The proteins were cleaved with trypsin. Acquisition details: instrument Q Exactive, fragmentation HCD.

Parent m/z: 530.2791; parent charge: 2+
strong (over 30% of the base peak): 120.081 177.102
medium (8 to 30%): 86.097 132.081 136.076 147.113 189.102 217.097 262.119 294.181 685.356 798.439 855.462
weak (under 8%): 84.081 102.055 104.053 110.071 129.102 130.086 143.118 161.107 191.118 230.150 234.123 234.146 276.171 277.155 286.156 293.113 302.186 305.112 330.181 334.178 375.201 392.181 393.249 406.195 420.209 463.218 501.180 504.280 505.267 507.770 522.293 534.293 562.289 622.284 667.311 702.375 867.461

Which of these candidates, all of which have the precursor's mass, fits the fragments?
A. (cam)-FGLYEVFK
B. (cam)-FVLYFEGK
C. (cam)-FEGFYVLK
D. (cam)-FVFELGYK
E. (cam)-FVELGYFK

Candidate A. Counting the matched b and y ions gives 10 for A, 2 for B, 2 for C, 2 for D and 3 for E.

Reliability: 90%
Peaks accounted for: imm(K-NH3) = 84.081, imm(L/I) = 86.097, imm(E) = 102.055, imm(F) = 120.081, y1-H2O = 129.102, y1-NH3 = 130.086, imm(Y) = 136.076, y1 = 147.113, a1 = 177.102, a2 = 234.123, b2 = 262.119, y2-H2O = 276.171, y2-NH3 = 277.155, int. YE = 293.113, y2 = 294.181, y5-H2O++ = 334.178, b3 = 375.201, int. YEV = 392.181, y3 = 393.249, int. LYE = 406.195, int. GLYE = 463.218, y4-H2O = 504.280, y4-NH3 = 505.267, y4 = 522.293, b5 = 667.311, y5 = 685.356, y6 = 798.439, y7 = 855.462